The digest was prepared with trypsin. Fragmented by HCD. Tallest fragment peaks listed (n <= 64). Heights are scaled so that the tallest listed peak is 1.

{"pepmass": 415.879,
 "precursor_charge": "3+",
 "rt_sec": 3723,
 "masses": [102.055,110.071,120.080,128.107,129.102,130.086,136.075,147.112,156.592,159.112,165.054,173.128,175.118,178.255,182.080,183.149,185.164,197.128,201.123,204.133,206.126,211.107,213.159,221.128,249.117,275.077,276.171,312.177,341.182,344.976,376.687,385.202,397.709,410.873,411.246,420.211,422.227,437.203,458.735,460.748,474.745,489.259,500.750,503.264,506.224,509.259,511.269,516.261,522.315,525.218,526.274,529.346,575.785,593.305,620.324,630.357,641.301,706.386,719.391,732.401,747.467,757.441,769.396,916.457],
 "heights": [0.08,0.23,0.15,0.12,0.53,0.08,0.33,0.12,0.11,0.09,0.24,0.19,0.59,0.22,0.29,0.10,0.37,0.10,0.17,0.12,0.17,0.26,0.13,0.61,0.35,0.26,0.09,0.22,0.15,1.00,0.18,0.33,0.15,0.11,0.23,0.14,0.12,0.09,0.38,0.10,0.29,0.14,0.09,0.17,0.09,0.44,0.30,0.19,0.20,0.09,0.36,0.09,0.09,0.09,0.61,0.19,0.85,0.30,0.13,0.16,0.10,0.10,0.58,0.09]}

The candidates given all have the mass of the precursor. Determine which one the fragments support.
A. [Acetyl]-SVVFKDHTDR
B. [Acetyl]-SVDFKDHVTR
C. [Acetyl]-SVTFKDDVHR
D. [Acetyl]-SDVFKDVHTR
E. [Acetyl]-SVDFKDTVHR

C, sequence [Acetyl]-SVTFKDDVHR. Counting the matched b and y ions gives 2 for A, 3 for B, 12 for C, 2 for D and 6 for E.

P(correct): 0.99
Explained peaks: 175.118 = y1, 312.177 = y2, 156.592 = y2^2, 411.246 = y3, 206.126 = y3^2, 526.274 = y4, 641.301 = y5, 769.396 = y6, 385.202 = y6^2, 916.457 = y7, 458.735 = y7^2, 509.259 = y8^2, 376.687 = y6-17^2, 500.750 = y8-17^2, 211.107 = b2-18, 102.055 = a1, 201.123 = a2, 506.224 = int. FKDD, 110.071 = imm. H, 120.080 = imm. F